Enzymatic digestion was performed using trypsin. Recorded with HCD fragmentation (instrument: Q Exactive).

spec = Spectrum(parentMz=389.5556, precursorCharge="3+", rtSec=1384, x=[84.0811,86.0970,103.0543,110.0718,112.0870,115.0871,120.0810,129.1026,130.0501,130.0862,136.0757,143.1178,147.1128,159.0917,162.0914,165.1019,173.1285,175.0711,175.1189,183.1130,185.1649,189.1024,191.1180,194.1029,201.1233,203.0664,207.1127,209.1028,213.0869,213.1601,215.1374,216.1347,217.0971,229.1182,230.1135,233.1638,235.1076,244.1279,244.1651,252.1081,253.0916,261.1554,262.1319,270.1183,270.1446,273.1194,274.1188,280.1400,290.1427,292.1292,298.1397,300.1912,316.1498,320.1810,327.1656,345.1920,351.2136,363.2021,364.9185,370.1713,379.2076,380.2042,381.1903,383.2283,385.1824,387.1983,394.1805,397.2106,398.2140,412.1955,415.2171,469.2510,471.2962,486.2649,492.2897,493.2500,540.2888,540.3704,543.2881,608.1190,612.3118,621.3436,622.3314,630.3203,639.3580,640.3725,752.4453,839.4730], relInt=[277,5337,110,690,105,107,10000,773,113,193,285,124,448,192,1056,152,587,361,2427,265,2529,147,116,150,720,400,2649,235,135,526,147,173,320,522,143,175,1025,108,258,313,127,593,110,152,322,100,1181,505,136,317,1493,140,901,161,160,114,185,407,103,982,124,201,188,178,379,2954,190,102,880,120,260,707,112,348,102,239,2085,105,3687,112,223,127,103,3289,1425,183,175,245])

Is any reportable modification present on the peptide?
None.

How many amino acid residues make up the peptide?
A total of 11 residues.

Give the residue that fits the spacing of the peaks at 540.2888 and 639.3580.
The distance between the peaks is 99.0692, which fits the residue mass of valine (V), 99.0684.

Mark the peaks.
y_1 +K (147.1128), y_2 +N (261.1554), y_3 +H (398.2140), y_4 +A (469.2510), y_5 +A (540.2888), y_6 +V (639.3580), y_6++ (320.1810), y_7 +L (752.4453), y_8 +S (839.4730), b_2 +VL (213.1601), b_4 +DS (415.2171), y_1-H2O (129.1026), y_1-NH3 (130.0862), y_2-NH3 (244.1279), y_3-H2O (380.2042), y_3-NH3 (381.1903), y_5-NH3++ (262.1319), y_6-NH3 (622.3314), b_4-H2O (397.2106), a_2 (185.1649), a_3 (300.1912), internal AAH (280.1400), internal LDS-H2O (298.1397), internal LDS (316.1498), internal VAAH (379.2076), internal AAHN (394.1805), immonium K-NH3 (84.0811), immonium L/I (86.0970), immonium H (110.0718)

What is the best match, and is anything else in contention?
VLDSLVAAHNK (prob. 99%)

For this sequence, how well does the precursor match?
Using the theoretical m/z of 389.5558, one obtains an error of -0.5 ppm.

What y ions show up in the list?
y1, y2, y3, y4, y5, y6, y7 and y8.

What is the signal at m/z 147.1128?
The ion y_1 accounts for m/z 147.1128: the last residue (K), charge 1+.